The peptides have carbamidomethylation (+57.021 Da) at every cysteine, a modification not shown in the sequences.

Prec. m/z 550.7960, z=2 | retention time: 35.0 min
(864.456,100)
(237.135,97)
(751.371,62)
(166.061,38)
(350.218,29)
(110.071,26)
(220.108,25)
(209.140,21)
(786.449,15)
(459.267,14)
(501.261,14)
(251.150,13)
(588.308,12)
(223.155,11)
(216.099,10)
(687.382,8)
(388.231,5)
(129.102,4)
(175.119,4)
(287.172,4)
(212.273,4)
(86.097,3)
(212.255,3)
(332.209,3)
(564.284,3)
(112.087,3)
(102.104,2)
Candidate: VHLYEAGVGR (0.99)
Precursor mass error: +0.0 ppm; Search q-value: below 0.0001; Stretches of unproven order: G7-G9
Identified fragments:
m/z 86.097: immonium L/I
m/z 110.071: immonium H
m/z 112.087: immonium R-NH3
m/z 175.119: y(1)
m/z 209.140: a(2)
m/z 223.155: int HL-CO
m/z 237.135: b(2)
m/z 251.150: int HL
m/z 332.209: b(3)-H2O
m/z 350.218: b(3)
m/z 388.231: y(4)
m/z 459.267: y(5)
m/z 501.261: y(9)++
m/z 588.308: y(6)
m/z 751.371: y(7)
m/z 864.456: y(8)

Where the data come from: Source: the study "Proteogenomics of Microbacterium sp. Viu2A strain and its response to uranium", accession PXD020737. In terms of species, the sample is from Microbacterium sp. Conditions of this sample: strain: Viu2A. Digestion enzyme: trypsin. Instrument = Q Exactive HF.